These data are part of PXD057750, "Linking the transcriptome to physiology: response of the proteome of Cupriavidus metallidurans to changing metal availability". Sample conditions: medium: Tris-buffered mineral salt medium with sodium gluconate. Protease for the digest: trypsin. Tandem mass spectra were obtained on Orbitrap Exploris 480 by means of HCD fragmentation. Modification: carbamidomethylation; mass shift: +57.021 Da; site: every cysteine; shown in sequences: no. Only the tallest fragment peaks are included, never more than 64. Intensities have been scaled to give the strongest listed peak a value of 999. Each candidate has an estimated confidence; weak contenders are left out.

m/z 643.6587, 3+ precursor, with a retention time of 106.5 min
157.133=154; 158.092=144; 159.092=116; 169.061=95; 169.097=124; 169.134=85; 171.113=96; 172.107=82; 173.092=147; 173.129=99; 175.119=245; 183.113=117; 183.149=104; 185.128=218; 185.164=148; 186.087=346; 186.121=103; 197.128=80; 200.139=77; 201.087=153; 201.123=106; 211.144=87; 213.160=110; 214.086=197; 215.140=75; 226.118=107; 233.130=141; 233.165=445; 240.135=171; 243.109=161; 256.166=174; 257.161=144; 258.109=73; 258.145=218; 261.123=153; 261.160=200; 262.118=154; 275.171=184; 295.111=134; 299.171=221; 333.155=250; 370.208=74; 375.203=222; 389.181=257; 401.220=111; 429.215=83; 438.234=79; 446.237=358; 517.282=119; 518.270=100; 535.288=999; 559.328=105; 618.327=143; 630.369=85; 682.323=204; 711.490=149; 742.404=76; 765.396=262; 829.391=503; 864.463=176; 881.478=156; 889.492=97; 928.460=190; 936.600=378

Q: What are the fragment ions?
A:
- y4, 535.288
- y6, 829.391
- a2, 233.165
- b4, 446.237
- y6-CH4SO, 765.396
- int PYQ, 389.181
- y5-NH3++, 333.155
- b3, 375.203
- int NAL, 299.171
- y2-NH3, 258.145
- y5, 682.323
- b2, 261.160
- y7, 928.460
- y2, 275.171
- y7-CH4SO, 864.463
- int ALA, 256.166
- int GGQ, 243.109
- y2-H2O, 257.161
- y5-CH4SO, 618.327
- b5, 559.328
- b4-NH3, 429.215
- y3, 438.234
- int NALA, 370.208
- int AEG, 258.109

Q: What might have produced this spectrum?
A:
- IFNALAEGGQVFM[Oxidation]PYQK (99%)

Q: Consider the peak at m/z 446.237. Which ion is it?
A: The m/z 446.237 peak is b4, meaning the first 4 residues (IFNA), charge 1+.

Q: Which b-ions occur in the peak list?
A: b2, b3, b4 and b5.

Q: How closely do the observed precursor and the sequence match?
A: Computed m/z 643.6573, giving +2.1 ppm error.